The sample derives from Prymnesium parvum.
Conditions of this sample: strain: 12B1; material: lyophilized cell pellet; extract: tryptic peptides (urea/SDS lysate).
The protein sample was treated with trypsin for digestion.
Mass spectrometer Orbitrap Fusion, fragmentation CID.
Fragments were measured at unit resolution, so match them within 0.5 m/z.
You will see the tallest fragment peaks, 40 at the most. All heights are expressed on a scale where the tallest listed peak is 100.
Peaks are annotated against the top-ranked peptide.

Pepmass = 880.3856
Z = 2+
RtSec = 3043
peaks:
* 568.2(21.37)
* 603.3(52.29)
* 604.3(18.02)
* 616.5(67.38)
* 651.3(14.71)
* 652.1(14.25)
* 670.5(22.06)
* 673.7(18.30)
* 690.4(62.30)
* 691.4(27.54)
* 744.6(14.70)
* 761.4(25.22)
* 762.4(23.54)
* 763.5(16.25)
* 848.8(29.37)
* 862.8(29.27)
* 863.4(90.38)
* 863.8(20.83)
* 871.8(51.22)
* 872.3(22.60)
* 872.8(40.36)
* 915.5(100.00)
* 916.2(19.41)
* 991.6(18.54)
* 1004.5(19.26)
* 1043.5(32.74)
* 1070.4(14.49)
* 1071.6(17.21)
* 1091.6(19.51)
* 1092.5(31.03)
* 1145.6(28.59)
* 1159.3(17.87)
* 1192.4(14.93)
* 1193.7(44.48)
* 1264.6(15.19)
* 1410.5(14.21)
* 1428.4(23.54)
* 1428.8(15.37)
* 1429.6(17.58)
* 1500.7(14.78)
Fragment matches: 603.3 y7, 690.4 y8, 761.4 y9, 1004.5 y11, 1091.6 y12, 1192.4 y13, 568.2 b5, 1070.4 b10, 651.3 b6-18, 1410.5 b15-17, 871.8 parent-18^2, 604.3 y7+i, 691.4 y8+i
Sequence: AMMYATSNEASGGGVASR
Match probability: 90%
Also possible: nothing close
PTMs: none | Formula: C70H114N22O27S2 | Calculated monoisotopic mass: 1758.7665 Da | Precursor error: -5.6 ppm | Matched intensity: 31% | Bonds covered: 6 of 17 | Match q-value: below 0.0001 | Taxon: Prymnesium parvum | Observed mass: 1758.757 Da | Residues the ladder does not order: A1-A5, N8-E9, G12-R18